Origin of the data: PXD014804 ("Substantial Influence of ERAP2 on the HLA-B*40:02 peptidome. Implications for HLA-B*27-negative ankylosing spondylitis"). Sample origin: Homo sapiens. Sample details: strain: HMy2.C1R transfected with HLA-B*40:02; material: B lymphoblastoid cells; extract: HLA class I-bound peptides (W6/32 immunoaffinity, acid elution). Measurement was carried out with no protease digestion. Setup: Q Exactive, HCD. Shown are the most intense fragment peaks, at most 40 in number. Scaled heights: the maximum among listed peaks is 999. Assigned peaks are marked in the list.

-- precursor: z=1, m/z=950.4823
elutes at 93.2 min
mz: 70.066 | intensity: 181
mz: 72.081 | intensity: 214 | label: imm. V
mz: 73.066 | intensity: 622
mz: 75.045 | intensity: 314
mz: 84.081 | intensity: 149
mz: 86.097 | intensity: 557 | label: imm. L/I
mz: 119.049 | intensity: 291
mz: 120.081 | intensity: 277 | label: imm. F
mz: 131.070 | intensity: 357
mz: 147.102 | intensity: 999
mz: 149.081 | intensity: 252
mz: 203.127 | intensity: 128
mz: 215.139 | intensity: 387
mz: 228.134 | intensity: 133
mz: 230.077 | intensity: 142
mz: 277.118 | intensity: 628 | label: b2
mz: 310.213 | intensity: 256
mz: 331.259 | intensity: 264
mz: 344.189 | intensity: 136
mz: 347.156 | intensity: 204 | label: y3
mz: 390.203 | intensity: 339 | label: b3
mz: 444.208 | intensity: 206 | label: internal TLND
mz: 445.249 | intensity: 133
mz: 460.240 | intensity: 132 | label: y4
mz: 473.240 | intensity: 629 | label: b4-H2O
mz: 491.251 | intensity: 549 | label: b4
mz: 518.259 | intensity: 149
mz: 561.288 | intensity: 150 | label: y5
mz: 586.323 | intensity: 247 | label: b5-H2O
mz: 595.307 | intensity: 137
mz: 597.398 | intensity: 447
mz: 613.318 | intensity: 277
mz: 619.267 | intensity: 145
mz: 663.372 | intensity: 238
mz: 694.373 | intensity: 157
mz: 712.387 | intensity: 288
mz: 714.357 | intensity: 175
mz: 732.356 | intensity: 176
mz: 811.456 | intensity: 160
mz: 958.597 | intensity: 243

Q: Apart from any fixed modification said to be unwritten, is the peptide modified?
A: No, nothing to report.

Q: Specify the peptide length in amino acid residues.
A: Its length is 8 residues.

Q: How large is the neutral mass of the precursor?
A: 949.475 Da, which is the difference m/z − 1.00728 multiplied by 1.

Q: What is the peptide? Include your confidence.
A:
  FEITLNDV [near certain, 99%]

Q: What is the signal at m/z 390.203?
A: The m/z 390.203 peak is b3, meaning the first 3 residues (FEI), charge 1+.

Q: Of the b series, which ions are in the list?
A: b2, b3 and b4.

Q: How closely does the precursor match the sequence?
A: That is an error of -0.7 ppm, since the calculated m/z is 950.4829.